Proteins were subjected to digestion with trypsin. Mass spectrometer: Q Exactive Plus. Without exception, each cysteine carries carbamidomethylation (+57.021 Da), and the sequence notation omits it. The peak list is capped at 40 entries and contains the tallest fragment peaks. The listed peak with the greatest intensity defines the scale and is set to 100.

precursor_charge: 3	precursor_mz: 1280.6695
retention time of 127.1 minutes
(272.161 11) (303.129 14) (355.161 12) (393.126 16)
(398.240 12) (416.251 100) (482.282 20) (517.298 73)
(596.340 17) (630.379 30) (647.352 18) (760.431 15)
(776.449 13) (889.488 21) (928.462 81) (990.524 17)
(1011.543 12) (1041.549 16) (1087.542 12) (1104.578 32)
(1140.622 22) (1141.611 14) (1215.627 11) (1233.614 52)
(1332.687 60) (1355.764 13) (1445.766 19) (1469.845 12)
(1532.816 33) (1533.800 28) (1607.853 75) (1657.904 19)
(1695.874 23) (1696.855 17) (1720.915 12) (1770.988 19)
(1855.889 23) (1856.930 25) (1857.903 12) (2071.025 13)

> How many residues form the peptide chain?
Number of residues: 35.

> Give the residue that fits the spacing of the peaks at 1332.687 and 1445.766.
The residue mass of leucine or isoleucine (L/I) is 113.084, which matches the gap of 113.079.

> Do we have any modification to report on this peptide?
No.

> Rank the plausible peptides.
- SQSPGSLLQLPHVEALLTLCYSIVENTCVITPTAK, 0.99

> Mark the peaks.
416.251 is y4, 517.298 is y5, 630.379 is y6, 889.488 is y8, 990.524 is y9, 1104.578 is y10, 1233.614 is y11, 1332.687 is y12, 1445.766 is y13, 1532.816 is y14, 1695.874 is y15, 1855.889 is y16, 928.462 is y16++, 1720.915 is y31++, 303.129 is b3, 1011.543 is b10, 1657.904 is b16, 1770.988 is b17, 398.240 is y4-H2O, 1087.542 is y10-NH3, 1215.627 is y11-H2O, 596.340 is internal PGSLLQ, 647.352 is internal PHVEAL